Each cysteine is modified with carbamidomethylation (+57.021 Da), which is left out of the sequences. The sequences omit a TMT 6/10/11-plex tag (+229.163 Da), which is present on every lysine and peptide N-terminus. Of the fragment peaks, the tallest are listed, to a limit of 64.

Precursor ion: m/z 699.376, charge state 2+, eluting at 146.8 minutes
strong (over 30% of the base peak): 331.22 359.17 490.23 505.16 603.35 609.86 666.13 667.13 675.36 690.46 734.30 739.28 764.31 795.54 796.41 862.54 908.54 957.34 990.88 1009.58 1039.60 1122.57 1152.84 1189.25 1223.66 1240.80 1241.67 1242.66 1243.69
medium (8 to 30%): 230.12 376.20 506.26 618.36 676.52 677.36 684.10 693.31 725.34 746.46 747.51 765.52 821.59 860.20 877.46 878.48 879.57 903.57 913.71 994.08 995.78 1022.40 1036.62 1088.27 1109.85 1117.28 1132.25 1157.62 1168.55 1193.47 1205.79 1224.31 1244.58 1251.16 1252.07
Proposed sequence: EMIMQFITR
Conf.: secure, 99%
Modified residues: only the fixed ones
Molecular formula: C59[13C]4H105N14[15N]O16S2
Calculated monoisotopic mass: 1396.7410 Da
Explained intensity: 36%
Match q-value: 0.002
Protein match: Dynamin-3 (DNM3, Q9UQ16)
Position in protein: 158-166
Assignments: {"y_6": 795.54, "y_7": 908.54, "y_8": 1039.60, "b_1": 359.17, "b_2": 490.23, "b_3": 603.35, "b_4": 734.30, "b_5": 862.54, "b_6": 1009.58, "b_7": 1122.57, "b_8": 1223.66, "a_1": 331.22, "precursor-H2O^2": 690.46, "y_6 isotope": 796.41}

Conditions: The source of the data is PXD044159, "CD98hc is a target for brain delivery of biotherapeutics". Derived from Homo sapiens. The protein sample was treated with trypsin for digestion. Acquisition: CID on Orbitrap Fusion. The fragment scans are low resolution (about ±0.5 m/z).